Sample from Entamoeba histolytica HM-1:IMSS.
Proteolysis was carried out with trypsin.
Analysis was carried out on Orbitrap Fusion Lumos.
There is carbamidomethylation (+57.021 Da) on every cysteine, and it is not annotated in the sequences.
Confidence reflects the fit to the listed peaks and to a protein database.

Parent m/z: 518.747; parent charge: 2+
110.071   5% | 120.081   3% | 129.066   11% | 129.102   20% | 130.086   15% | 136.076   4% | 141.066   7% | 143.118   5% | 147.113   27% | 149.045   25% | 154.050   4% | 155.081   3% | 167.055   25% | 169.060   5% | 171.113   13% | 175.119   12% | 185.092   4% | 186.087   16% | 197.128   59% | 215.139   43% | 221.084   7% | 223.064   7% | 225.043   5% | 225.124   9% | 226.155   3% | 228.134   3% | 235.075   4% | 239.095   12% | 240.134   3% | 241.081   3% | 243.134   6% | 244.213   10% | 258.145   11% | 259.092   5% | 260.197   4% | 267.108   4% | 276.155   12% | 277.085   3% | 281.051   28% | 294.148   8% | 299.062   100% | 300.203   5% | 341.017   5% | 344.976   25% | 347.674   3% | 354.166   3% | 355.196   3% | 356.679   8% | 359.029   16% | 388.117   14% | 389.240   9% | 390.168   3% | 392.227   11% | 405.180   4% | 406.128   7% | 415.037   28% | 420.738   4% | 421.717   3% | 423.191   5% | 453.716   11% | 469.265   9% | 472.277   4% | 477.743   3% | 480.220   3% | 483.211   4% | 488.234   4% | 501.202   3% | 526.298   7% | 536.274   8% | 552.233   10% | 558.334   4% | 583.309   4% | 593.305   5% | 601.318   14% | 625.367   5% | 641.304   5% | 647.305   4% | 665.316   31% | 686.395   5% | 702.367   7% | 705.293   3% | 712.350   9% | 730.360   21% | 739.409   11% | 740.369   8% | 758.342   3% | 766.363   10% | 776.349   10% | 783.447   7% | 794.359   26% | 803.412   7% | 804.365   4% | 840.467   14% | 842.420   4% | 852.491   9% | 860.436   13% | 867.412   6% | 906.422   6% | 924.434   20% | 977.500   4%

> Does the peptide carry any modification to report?
Yes, namely oxidation on M5.

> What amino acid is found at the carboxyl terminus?
Lysine (K).

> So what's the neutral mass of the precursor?
It comes to 1035.479 Da, via (m/z − 1.00728) × 2.

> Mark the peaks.
mz,ion
147.113,y1 +K
276.155,y2 +E
389.240,y3 +I
536.274,y4 +M(ox)
665.316,y5 +E
794.359,y6 +E
243.134,b2 +EI
129.102,y1-H2O
130.086,y1-NH3
258.145,y2-H2O
472.277,y4-CH4SO
601.318,y5-CH4SO
647.305,y5-H2O
730.360,y6-CH4SO
776.349,y6-H2O
225.124,b2-H2O
354.166,b3-H2O
483.211,b4-H2O
215.139,a2
388.117,int EEM(ox)-H2O
390.168,int EM(ox)I
406.128,int EEM(ox)

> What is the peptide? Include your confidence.
- EIEEM(ox)IEK, 99%